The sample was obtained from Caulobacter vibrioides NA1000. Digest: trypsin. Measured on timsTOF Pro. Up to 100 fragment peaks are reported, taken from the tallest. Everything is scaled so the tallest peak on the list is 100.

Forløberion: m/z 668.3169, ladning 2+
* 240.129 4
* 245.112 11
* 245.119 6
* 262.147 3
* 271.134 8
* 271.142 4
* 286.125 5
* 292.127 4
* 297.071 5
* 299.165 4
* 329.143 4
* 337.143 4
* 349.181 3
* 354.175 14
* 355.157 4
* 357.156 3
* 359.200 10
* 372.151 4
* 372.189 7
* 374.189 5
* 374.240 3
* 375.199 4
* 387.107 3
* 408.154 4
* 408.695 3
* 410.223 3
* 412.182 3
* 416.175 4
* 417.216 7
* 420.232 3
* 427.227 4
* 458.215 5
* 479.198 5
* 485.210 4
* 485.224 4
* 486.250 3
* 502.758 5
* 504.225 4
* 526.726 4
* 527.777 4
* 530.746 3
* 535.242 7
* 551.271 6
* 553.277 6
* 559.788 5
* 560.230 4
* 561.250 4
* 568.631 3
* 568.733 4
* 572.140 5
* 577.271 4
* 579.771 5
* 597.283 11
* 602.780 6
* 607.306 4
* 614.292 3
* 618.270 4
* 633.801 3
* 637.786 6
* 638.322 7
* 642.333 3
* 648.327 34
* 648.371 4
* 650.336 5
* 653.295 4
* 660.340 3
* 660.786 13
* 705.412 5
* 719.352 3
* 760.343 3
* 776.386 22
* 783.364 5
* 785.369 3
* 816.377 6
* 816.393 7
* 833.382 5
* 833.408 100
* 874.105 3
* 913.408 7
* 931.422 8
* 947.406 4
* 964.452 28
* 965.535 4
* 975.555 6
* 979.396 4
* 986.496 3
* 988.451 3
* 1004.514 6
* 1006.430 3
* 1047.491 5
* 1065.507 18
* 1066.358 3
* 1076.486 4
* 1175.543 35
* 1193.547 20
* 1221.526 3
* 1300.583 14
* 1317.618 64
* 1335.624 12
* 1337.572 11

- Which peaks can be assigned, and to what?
  y2 +SR at 262.15 | y3 +S at 349.18 | y5 +DA at 535.24 | y6 +I at 648.33 | y7 +Q at 776.39 | y8 +G at 833.41 | y8++ at 417.22 | y9 +M at 964.45 | y10 +T at 1065.51 | y11 +Q at 1193.55 | y11++ at 597.28 | b3 +AAQ at 271.14 | b4 +T at 372.19 | y8-NH3 at 816.38 | y8-NH3++ at 408.70 | y10-H2O at 1047.49 | y11-H2O at 1175.54 | b4-H2O at 354.18 | b4-NH3 at 355.16 | b5-H2O at 485.22 | prec at 1335.62

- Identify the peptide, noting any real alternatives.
  #1 AAQTMGQIDASSR	99%

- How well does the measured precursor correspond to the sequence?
  -4.2 ppm, based on a calculated m/z of 668.3197.

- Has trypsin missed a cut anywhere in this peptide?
  No missed sites.

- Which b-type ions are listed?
  b3 and b4.

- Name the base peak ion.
  The peak at m/z 833.408 is y8: the last 8 residues (GQIDASSR), charge 1+.